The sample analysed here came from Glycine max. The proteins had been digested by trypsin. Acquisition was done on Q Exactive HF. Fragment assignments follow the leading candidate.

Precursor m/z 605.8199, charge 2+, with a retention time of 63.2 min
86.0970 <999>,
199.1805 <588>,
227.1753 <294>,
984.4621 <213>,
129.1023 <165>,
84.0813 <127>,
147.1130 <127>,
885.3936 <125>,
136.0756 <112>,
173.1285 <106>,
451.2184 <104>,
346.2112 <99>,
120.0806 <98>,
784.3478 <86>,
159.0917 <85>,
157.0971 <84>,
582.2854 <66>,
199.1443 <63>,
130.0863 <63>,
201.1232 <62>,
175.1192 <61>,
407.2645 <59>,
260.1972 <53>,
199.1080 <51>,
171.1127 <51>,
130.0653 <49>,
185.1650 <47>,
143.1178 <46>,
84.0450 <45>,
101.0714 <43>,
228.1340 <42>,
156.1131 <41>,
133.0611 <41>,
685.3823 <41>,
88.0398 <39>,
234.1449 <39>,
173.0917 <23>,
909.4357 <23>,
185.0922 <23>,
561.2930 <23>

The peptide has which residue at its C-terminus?
K, that is, lysine.

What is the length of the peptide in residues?
Residue count: 11.

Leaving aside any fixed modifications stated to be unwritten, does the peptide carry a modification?
No, none to report.

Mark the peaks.
y1 147.11; y2 234.14; y5 582.29; y7 784.35; y8 885.39; y9 984.46; b2 227.18; y1-H2O 129.10; y1-NH3 130.09; a2 199.18; internal VT-CO 173.13; internal VT 201.12; immonium K-NH3 84.08; immonium L/I 86.10; immonium D 88.04; immonium F 120.08

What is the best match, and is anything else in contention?
IIVTSDSNFSK (0.99)

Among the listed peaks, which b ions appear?
b2.

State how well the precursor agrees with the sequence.
The calculated m/z equals 605.8193; accordingly, the error equals +0.9 ppm.

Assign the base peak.
The identity of the m/z 86.0970 peak is immonium L/I: the immonium ion of leucine or isoleucine.

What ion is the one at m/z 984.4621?
The ion y9 gives the peak at m/z 984.4621; it corresponds to the last 9 residues (VTSDSNFSK), charge 1+.